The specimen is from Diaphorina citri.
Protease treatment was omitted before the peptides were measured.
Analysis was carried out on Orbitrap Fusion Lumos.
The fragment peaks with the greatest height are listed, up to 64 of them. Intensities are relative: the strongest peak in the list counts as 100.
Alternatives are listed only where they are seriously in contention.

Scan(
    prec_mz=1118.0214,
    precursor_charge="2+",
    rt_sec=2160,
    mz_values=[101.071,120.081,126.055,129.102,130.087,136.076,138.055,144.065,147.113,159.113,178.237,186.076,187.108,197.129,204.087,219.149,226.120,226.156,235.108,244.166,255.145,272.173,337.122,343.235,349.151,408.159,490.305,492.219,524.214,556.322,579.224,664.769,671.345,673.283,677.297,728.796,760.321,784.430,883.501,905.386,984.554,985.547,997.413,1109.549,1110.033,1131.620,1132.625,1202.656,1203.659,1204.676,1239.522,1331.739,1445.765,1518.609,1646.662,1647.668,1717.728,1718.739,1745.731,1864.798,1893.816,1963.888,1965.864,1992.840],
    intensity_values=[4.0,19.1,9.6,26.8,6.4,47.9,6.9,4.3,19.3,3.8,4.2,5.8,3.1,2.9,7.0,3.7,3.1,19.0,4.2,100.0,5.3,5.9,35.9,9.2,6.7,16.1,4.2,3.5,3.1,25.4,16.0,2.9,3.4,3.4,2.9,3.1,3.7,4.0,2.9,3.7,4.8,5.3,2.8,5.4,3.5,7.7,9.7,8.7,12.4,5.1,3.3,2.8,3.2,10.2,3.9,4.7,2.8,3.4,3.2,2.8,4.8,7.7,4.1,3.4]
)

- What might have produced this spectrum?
  [Acetyl]-MYANGYNNYRNDQVFVPK (prob. 0.99)

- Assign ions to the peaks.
  101.071  imm(Q)
120.081  imm(F)
129.102  y1-H2O
130.087  y1-NH3
136.076  imm(Y)
147.113  y1
197.129  int(VP)
226.156  y2-H2O
235.108  int(YA)
244.166  y2
337.122  b2
343.235  y3
349.151  int(YAN)
408.159  b3
490.305  y4
579.224  b5
1518.609  b12
1646.662  b13
1647.668  b13 13C
1745.731  b14
Apparently also in the isolation window: SVDDSATNNKAFTVLDGVQPR (2+), giving b2 187.108, y2 272.173, y5 556.322, y6 671.345, y7 784.430, y8 883.501, y9 984.554, y10 1131.620, y11 1202.656